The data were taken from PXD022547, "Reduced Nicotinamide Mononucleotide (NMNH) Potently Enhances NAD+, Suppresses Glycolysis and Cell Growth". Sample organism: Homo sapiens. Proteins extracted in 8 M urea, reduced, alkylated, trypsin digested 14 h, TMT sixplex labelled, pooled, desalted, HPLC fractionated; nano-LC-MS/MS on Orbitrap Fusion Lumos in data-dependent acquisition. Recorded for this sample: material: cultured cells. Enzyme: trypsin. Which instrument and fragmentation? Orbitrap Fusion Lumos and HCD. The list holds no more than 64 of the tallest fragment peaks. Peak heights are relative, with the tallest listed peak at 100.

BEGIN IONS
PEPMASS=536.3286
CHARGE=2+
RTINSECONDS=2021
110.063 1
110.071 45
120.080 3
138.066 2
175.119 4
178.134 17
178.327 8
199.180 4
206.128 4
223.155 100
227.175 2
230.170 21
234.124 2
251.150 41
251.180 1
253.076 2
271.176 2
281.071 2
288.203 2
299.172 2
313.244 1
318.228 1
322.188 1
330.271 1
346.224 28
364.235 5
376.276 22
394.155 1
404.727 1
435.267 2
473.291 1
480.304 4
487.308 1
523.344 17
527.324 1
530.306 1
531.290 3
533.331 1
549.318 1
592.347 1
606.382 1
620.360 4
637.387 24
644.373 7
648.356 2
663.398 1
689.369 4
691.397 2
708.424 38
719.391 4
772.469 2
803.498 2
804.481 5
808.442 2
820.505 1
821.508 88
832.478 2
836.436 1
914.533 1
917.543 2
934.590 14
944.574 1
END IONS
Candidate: HILANFK(tmt) (confidence 0.99)
Elemental formula: C48[13C]4H83N12[15N]O11; Calculated mass: 1070.6440 Da; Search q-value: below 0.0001; Neutral mass: 1070.643 Da; Order taken from the database: none
Ions assigned: 376.276: y1 | 523.344: y2 | 637.387: y3 | 708.424: y4 | 821.508: y5 | 934.590: y6 | 251.150: b2 | 364.235: b3 | 435.267: b4 | 549.318: b5 | 620.360: y3-NH3 | 691.397: y4-NH3 | 804.481: y5-NH3 | 346.224: b3-H2O | 223.155: a2 | 527.324: precursor-H2O^2 | 199.180: int. IL-CO | 227.175: int. IL | 299.172: int. LAN | 110.071: Imm-H | 120.080: Imm-F | 230.170: cleaved tag